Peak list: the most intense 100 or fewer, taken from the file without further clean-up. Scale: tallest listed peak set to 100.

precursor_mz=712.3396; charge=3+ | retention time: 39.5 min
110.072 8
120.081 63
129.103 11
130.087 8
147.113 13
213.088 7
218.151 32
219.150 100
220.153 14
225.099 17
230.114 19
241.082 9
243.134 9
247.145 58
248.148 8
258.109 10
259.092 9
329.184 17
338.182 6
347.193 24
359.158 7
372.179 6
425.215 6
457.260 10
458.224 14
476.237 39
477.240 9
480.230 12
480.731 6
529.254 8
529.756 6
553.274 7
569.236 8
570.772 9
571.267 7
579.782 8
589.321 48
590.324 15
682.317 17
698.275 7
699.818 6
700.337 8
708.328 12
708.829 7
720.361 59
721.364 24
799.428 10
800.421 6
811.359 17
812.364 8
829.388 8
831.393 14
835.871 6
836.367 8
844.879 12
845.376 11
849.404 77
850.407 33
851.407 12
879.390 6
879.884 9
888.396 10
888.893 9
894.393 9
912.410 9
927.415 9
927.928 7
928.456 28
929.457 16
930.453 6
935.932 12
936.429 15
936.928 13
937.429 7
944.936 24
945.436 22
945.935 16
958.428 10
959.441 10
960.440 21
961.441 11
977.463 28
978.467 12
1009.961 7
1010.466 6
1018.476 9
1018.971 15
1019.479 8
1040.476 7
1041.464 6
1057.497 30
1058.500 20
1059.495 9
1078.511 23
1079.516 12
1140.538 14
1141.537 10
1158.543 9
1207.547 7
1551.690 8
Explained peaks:
147.11: y1
218.15: y2
347.19: y3
476.24: y4
589.32: y5
720.36: y6
849.40: y7
977.46: y8
1078.51: y9
1207.55: y10
1551.69: y13
844.88: y14²⁺
888.40: y15²⁺
944.94: y16²⁺
1018.48: y17²⁺
247.15: b2
928.46: b8
1057.50: b9
529.25: b9²⁺
1158.54: b10
579.78: b10²⁺
708.33: b12²⁺
129.10: y1-H2O
130.09: y1-NH3
329.18: y3-H2O
458.22: y4-H2O
831.39: y7-H2O
960.44: y8-NH3
480.23: y8-H2O²⁺
835.87: y14-H2O²⁺
836.37: y14-NH3²⁺
879.39: y15-H2O²⁺
879.88: y15-NH3²⁺
935.93: y16-H2O²⁺
1009.96: y17-NH3²⁺
1040.48: b9-NH3
1140.54: b10-H2O
570.77: b10-H2O²⁺
699.82: b12-NH3²⁺
219.15: a2
225.10: int SH
230.11: int TQ
241.08: int EE-H2O
243.13: int LE
258.11: int QE
259.09: int EE
338.18: int ISH
359.16: int ETQ
372.18: int LEE
425.22: int ISHS
110.07: imm(H)
120.08: imm(F)
220.15: a2 M+1
248.15: b2 M+1
477.24: y4 M+1
480.73: y8-H2O²⁺ M+1
529.76: b9²⁺ M+1
590.32: y5 M+1
708.83: b12²⁺ M+1
721.36: y6 M+1
845.38: y14²⁺ M+1
850.41: y7 M+1
851.41: y7 M+2
888.89: y15²⁺ M+1
929.46: b8 M+1
930.45: b8 M+2
936.43: y16-H2O²⁺ M+1
936.93: y16-H2O²⁺ M+2
937.43: y16-H2O²⁺ M+3
945.44: y16²⁺ M+1
945.94: y16²⁺ M+2
961.44: y8-NH3 M+1
978.47: y8 M+1
1010.47: y17-NH3²⁺ M+1
1018.97: y17²⁺ M+1
1019.48: y17²⁺ M+2
1058.50: b9 M+1
1059.50: b9 M+2
1079.52: y9 M+1
1141.54: b10-H2O M+1
Candidate peptides:
1) VFISHSQEETQEMLEEAK - secure, 99%
Modified residues: none
Chemical formula: C91H143N23O34S
Precursor mass error: +3.8 ppm
Bonds covered: 15 of 17
Protein match: Prefoldin subunit 4 (PFDN4, Q9NQP4)
Protein positions: 74-91

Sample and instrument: Sample origin: Homo sapiens. For these spectra the fragmentation method was HCD.